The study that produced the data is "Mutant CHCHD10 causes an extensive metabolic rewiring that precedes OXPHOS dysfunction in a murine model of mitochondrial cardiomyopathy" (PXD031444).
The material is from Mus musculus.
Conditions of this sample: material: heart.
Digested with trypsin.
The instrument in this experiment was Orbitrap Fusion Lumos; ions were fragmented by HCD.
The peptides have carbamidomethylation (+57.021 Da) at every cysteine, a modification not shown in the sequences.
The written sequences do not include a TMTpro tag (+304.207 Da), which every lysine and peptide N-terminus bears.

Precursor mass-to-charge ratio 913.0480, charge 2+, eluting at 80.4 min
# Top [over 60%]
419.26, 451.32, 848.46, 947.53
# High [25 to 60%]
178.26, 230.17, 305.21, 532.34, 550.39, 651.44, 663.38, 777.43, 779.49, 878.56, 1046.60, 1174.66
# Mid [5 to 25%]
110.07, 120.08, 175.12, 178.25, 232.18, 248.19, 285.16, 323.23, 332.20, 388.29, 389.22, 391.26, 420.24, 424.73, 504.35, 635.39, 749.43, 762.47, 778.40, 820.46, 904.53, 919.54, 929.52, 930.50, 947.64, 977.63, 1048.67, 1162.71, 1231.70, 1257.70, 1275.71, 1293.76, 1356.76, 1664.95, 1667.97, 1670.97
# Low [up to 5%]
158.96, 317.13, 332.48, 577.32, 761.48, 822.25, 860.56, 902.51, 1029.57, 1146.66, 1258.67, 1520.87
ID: NLMNAVVQTVK
Estimated probability: 99%
Modified residues: only the fixed ones
Chemical formula: C68[13C]14H143N17[15N]4O22S
Monoisotopic mass: 1824.0788 Da
Explained intensity: 78%
Cleavages seen: 10 of 10
Observed mass: 1824.081 Da
Order taken from the database: none
Peak identities: internal NAV 285.16, intact tag 305.21, internal MNA 317.13, a1 391.26, b1 419.26, y1 451.32, a2 504.35, b2 532.34, y2 550.39, a3 635.39, y3 651.44, b3 663.38, a4 749.43, y4-18 761.48, y4-17 762.47, b4 777.43, y4 779.49, a5 820.46, b5 848.46, y5-18 860.56, y5 878.56, precursor-17^2+ 904.53, a6 919.54, b6-18 929.52, b6-17 930.50, b6 947.53, y6 977.63, b7-17 1029.57, b7 1046.60, y7 1048.67, a8 1146.66, y8 1162.71, b8 1174.66, b9-18 1257.70, b9 1275.71, y9 1293.76, b10-18 1356.76